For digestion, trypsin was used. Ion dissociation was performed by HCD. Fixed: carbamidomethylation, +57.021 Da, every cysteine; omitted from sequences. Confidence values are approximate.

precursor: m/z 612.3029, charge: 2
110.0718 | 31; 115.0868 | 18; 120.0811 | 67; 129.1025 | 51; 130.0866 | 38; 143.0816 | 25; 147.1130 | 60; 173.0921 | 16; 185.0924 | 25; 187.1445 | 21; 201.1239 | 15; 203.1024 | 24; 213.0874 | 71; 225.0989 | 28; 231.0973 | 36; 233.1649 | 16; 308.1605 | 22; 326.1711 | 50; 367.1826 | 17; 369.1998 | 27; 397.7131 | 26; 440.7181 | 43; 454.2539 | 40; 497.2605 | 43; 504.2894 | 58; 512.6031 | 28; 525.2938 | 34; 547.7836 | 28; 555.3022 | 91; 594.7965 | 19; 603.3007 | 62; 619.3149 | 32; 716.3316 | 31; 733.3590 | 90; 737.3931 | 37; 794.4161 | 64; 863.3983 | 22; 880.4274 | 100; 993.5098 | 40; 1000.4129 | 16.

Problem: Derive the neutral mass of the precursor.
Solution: 1222.591 Da [(m/z − 1.00728) × 2].

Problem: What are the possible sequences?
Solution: ETLFNDSRNK - near certain

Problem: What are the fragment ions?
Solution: 880.4274 [y(7)] | 733.3590 [y(6)] | 213.0874 [b(2)-H2O] | 120.0811 [immonium F] | 603.3007 [p-H2O++] | 147.1130 [y(1)] | 504.2894 [y(4)] | 129.1025 [y(1)-H2O] | 326.1711 [b(3)-H2O] | 440.7181 [y(7)++] | 497.2605 [y(8)++] | 993.5098 [y(8)] | 130.0866 [y(1)-NH3] | 231.0973 [b(2)] | 619.3149 [y(5)] | 716.3316 [y(6)-NH3] | 547.7836 [y(9)++] | 203.1024 [a(2)] | 863.3983 [y(7)-NH3] | 367.1826 [y(6)++]

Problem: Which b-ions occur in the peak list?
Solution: b2.

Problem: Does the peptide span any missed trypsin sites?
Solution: 1 altogether: after R8.

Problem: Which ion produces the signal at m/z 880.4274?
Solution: The peak at m/z 880.4274 belongs to y(7), i.e. the last 7 residues (FNDSRNK), charge 1+.

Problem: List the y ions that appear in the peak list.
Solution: y1, y4, y5, y6, y7, y8 and y9.